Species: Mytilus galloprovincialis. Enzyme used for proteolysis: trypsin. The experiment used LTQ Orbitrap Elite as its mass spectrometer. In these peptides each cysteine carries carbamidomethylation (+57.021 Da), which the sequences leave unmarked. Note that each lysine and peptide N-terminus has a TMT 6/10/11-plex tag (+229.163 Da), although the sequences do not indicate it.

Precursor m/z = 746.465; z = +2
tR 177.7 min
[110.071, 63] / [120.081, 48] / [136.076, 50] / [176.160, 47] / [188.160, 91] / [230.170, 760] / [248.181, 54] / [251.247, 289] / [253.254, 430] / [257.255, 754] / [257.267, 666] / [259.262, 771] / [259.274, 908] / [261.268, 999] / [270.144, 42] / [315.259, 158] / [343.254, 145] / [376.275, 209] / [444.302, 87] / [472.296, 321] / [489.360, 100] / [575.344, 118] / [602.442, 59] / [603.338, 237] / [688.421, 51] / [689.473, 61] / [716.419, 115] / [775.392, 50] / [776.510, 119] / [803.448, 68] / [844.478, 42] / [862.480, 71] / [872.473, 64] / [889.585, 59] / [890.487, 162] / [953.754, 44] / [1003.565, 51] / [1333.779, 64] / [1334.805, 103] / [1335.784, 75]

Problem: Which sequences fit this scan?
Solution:
1. LEMLSSLLK, near certain, 99%

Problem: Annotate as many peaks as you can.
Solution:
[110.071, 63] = unknown / [120.081, 48] = unknown / [136.076, 50] = unknown / [176.160, 47] = unknown / [188.160, 91] = unknown / [230.170, 760] = whole tag / [248.181, 54] = unknown / [251.247, 289] = unknown / [253.254, 430] = unknown / [257.255, 754] = unknown / [257.267, 666] = unknown / [259.262, 771] = unknown / [259.274, 908] = unknown / [261.268, 999] = unknown / [270.144, 42] = unknown / [315.259, 158] = a1 / [343.254, 145] = b1 / [376.275, 209] = y1 / [444.302, 87] = a2 / [472.296, 321] = b2 / [489.360, 100] = y2 / [575.344, 118] = y8++ / [602.442, 59] = y3 / [603.338, 237] = b3 / [688.421, 51] = a4 / [689.473, 61] = y4 / [716.419, 115] = b4 / [775.392, 50] = unknown / [776.510, 119] = y5 / [803.448, 68] = b5 / [844.478, 42] = unknown / [862.480, 71] = unknown / [872.473, 64] = b6-H2O / [889.585, 59] = y6 / [890.487, 162] = b6 / [953.754, 44] = unknown / [1003.565, 51] = b7 / [1333.779, 64] = unknown / [1334.805, 103] = unknown / [1335.784, 75] = unknown

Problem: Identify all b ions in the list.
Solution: b1, b2, b3, b4, b5, b6 and b7.

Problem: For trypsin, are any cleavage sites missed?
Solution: None present.